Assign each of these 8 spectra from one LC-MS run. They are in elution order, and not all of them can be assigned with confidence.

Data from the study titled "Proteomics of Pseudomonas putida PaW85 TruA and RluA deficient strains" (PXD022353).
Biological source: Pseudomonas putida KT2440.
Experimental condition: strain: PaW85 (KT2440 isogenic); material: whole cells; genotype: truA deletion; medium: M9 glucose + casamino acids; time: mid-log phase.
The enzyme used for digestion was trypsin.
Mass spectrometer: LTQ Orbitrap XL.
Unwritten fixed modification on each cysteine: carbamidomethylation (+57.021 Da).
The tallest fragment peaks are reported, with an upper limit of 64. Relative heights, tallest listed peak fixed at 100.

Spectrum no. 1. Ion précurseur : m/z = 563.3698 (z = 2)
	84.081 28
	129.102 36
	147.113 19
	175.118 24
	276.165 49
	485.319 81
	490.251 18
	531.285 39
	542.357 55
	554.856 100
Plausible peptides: unknown

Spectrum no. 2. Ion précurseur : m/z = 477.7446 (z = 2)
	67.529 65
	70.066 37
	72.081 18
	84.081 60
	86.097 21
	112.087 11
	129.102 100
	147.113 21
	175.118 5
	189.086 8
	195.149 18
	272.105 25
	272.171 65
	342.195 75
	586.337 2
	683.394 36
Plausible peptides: no confident match

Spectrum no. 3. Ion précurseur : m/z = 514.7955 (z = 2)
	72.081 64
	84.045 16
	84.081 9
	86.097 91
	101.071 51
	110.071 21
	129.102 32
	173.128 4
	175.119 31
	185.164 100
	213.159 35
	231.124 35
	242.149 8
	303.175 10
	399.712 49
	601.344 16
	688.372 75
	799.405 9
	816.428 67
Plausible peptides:
  VLQSGQLQR, 0.95
Calculated monoisotopic mass: 1027.5774 Da
Species: Pseudomonas putida
Order not fixed by the main ion series: V1-L2, G5-L7
Ions assigned: a2 at 185.164 | imm. L/I at 86.097 | y6 at 688.372 | y7 at 816.428 | imm. V at 72.081 | imm. Q at 101.071 | y7-H2O 2+ at 399.712 | b2 at 213.159 | y1 at 175.119 | imm. Q-NH3 at 84.045 | y5 at 601.344 | y2 at 303.175 | y7-NH3 at 799.405 | int. LQ at 242.149

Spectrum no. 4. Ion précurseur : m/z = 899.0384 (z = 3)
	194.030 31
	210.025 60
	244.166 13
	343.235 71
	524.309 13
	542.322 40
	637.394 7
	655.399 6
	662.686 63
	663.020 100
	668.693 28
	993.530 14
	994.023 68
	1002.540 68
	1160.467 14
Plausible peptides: no reliable match

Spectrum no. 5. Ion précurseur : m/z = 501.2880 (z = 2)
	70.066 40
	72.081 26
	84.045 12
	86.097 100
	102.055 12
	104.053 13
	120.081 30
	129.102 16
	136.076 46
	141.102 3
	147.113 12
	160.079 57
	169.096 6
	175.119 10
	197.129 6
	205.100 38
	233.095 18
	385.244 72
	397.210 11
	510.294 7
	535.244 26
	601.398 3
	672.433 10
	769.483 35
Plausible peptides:
  MTPALDLLK, 0.80
  another sequence or form, 0.20
Ions assigned: imm. L/I at 86.097 | y7 2+ at 385.244 | imm. P at 70.066 | a2 at 205.100 | y7 at 769.483 | b2 at 233.095 | y1-H2O at 129.102 | imm. M at 104.053 | y1 at 147.113 | int. PALD at 397.210 | y6 at 672.433 | int. PALDL at 510.294 | int. PA at 169.096 | int. PA-CO at 141.102 | y5 at 601.398

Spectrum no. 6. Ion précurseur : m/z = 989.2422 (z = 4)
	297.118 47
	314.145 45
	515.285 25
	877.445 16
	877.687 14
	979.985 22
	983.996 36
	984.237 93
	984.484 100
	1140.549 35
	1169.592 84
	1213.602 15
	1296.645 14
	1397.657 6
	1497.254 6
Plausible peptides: none found

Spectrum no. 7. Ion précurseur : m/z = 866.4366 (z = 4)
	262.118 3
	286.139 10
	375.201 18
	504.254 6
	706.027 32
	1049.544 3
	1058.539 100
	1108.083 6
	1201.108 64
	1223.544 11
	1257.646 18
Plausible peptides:
  VGESAMLNFIGEVPAVDKVVAIGDCHLHHYGK, 0.60
  another sequence or form, 0.40
Ions assigned: y19 2+ at 1058.539 | y22 2+ at 1201.108 | y19 3+ at 706.027 | int. LNF at 375.201 | y23 2+ at 1257.646 | y10 at 1223.544 | b3 at 286.139 | y20 2+ at 1108.083 | y4 at 504.254 | y19-H2O 2+ at 1049.544 | int. NF at 262.118

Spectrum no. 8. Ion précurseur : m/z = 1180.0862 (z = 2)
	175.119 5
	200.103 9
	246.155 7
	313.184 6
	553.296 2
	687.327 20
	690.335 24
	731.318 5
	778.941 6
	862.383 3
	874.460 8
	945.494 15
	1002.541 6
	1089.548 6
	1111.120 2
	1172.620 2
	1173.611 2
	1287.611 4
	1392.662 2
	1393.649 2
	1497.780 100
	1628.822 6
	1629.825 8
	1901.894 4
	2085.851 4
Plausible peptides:
  VTAWGSEMPLNQVAAITVEDAR with an M+1 precursor, 0.90
Calculated monoisotopic mass: 2357.1685 Da
Order not fixed by the main ion series: V1-M8, P9-N11, Q12-V13, A15-I16, T17-D20
Ions assigned: y6 at 690.335 | y9 at 945.494 | y8 at 874.460 | y2 at 246.155 | y1 at 175.119 | b8 at 862.383 | y11 at 1172.620